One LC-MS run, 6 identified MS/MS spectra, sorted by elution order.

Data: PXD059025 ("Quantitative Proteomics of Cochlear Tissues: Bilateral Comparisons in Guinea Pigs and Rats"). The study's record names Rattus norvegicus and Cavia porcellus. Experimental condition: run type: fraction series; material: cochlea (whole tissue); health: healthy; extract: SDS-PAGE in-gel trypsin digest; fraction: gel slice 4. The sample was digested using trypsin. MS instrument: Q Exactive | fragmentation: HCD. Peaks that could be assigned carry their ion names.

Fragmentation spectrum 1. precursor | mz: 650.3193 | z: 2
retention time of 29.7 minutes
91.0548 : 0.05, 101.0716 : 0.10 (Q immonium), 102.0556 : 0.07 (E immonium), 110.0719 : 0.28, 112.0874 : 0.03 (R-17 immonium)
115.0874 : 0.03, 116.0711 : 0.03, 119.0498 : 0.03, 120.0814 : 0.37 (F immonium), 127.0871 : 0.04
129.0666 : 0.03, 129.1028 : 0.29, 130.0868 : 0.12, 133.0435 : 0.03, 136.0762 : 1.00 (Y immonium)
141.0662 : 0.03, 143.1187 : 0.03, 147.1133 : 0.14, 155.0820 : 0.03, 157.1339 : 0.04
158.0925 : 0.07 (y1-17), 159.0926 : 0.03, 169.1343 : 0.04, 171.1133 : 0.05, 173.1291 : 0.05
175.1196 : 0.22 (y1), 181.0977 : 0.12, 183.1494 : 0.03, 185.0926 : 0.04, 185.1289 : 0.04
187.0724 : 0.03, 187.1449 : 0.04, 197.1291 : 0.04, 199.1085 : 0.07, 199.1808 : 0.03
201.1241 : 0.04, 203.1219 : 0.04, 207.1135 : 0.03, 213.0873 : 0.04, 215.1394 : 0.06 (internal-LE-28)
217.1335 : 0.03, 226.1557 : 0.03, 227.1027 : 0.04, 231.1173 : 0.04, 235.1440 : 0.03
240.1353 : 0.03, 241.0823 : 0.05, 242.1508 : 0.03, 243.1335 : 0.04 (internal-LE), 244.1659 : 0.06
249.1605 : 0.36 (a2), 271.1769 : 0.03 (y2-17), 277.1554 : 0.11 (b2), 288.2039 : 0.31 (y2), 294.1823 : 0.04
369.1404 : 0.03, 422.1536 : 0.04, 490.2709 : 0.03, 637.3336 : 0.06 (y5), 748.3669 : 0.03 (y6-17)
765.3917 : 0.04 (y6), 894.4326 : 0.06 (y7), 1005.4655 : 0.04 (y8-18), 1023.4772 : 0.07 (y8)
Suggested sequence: YLEEQFSDLR
Chance of being right: 99%

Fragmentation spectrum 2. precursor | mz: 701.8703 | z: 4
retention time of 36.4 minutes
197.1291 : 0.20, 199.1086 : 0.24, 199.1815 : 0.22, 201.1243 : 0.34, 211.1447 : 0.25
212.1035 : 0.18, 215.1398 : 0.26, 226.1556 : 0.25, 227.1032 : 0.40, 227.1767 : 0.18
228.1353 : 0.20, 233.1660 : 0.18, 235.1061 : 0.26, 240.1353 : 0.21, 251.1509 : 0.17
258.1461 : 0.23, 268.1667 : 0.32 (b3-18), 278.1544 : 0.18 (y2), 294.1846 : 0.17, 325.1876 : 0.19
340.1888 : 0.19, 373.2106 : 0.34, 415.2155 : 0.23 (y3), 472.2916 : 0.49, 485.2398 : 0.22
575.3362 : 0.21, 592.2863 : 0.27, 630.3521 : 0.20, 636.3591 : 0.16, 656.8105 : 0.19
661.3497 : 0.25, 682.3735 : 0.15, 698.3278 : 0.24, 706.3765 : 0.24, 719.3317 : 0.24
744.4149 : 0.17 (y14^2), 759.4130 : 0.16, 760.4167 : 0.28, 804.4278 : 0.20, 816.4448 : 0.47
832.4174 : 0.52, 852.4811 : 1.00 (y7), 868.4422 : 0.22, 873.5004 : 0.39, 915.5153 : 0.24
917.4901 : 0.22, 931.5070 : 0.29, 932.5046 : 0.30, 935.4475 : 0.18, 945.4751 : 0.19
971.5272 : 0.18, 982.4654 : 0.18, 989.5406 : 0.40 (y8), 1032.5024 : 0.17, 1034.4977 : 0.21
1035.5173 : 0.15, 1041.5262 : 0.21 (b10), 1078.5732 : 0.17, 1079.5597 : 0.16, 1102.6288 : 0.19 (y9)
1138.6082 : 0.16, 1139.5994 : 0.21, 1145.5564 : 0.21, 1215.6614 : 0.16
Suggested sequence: LATLNVEGQDFEAGGSIIHPLNLHMK
Chance of being right: 90%

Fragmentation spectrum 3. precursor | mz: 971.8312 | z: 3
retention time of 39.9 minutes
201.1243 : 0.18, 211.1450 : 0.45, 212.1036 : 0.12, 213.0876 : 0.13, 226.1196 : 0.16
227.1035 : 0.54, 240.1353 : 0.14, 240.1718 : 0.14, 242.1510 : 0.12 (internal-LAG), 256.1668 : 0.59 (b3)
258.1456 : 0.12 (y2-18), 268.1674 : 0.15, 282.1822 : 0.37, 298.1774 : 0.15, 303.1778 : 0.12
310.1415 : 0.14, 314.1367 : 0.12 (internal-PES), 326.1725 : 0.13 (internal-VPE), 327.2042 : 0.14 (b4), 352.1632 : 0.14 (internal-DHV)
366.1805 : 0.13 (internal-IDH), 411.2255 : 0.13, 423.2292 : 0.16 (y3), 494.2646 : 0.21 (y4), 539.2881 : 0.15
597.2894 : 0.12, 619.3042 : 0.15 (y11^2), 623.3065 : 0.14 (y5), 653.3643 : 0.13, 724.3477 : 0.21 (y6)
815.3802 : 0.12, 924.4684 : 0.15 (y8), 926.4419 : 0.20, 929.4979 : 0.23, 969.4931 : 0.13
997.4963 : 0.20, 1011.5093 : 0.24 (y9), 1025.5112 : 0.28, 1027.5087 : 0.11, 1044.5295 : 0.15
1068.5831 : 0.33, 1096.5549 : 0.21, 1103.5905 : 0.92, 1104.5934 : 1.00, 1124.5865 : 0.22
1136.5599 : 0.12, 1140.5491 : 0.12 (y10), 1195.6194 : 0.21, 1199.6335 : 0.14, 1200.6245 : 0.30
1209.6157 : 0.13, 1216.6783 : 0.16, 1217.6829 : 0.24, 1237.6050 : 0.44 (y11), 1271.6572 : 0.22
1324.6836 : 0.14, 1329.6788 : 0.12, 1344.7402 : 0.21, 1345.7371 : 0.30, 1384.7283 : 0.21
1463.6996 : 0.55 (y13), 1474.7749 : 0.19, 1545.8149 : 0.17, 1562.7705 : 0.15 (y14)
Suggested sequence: AALAGGTTMIIDHVVPEPESSLTEAFEK
Chance of being right: 90%

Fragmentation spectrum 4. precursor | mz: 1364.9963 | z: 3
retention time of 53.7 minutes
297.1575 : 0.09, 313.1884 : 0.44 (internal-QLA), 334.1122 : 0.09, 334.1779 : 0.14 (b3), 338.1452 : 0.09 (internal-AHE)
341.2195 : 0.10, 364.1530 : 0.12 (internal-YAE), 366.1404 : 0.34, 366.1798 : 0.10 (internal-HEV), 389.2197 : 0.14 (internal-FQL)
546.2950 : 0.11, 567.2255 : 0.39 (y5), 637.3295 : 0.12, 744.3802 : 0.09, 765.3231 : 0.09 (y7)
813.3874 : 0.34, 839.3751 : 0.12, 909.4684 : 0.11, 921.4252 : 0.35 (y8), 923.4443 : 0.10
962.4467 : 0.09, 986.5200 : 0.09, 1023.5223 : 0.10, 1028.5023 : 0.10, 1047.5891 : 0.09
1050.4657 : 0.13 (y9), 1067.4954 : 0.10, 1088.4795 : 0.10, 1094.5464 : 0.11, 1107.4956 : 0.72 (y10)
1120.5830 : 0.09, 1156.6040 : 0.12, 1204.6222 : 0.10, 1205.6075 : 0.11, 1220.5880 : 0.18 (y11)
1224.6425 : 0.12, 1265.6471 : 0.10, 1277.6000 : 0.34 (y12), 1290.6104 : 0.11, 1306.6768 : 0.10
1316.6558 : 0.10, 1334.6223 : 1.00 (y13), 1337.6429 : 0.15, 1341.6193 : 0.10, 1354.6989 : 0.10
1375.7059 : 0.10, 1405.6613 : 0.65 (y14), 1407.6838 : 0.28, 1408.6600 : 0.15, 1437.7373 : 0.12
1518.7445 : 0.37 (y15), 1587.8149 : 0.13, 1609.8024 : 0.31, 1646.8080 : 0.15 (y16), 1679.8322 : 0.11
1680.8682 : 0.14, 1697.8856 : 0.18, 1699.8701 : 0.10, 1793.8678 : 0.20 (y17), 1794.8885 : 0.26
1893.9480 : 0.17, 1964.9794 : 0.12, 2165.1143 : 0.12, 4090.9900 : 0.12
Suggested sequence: VYAEADSQENADSLAHEVSLAVFQLAGGIGERPTPSFC(+57.02)G
Chance of being right: 90%

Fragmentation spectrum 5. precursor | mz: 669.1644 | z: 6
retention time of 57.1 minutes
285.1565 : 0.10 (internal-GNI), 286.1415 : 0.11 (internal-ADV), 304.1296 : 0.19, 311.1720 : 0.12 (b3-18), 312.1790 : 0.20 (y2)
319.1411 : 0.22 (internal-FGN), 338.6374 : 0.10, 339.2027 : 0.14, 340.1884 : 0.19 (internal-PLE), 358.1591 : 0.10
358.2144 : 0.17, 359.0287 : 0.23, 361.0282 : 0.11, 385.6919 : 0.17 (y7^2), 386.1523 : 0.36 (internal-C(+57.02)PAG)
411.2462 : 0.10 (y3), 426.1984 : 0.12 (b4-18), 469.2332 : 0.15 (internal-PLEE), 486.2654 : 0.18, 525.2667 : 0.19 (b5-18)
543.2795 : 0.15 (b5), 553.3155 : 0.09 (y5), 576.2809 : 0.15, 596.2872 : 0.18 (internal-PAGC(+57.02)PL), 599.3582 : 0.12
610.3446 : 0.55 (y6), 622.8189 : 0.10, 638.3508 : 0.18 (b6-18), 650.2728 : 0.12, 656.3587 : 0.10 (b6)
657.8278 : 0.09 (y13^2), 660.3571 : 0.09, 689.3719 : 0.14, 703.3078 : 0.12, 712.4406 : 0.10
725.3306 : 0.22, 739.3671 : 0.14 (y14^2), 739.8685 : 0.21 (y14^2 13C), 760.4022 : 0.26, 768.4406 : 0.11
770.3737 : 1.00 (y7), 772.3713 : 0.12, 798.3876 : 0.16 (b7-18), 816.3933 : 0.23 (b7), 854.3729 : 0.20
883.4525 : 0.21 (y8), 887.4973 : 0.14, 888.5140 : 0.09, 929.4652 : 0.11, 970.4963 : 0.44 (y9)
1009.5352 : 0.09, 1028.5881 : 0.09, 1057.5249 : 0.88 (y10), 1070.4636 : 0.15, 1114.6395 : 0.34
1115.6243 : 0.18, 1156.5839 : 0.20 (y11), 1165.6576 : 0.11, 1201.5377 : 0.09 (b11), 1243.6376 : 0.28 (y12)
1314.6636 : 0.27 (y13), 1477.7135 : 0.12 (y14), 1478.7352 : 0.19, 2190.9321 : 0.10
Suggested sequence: EKADVLC(+57.02)PAGC(+57.02)PLEEFSVFGNIVYASVSSIC(+57.02)GAAVHR
Chance of being right: 90%

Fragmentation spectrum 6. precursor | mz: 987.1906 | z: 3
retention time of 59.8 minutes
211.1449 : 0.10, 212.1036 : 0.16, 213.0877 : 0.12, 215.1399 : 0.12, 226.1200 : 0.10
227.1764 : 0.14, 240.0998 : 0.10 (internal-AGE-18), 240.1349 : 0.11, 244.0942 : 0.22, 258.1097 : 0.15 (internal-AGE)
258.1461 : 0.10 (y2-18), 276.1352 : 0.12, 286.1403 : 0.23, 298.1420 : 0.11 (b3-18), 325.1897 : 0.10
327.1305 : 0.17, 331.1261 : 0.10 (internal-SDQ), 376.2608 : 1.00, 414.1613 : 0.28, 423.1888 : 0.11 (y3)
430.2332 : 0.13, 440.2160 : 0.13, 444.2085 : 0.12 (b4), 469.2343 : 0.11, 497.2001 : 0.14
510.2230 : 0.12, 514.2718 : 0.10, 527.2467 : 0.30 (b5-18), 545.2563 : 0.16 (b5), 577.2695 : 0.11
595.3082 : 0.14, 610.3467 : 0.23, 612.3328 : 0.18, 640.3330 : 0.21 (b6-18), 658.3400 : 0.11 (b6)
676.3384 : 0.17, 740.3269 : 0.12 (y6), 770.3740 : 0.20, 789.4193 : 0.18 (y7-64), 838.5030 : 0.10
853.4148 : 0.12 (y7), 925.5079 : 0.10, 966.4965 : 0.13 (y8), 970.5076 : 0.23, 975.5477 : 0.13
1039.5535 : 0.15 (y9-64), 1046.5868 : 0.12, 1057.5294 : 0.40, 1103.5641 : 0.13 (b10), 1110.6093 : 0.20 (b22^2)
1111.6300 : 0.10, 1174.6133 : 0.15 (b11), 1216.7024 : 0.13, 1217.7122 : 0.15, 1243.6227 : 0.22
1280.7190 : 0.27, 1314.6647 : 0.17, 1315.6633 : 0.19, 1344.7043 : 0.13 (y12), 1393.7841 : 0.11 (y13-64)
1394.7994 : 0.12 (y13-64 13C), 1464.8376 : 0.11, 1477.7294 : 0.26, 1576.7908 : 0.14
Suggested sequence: LSDQTILFQGAGEAALGIAHLIVM(+15.99)AM(+15.99)EK
Chance of being right: 90%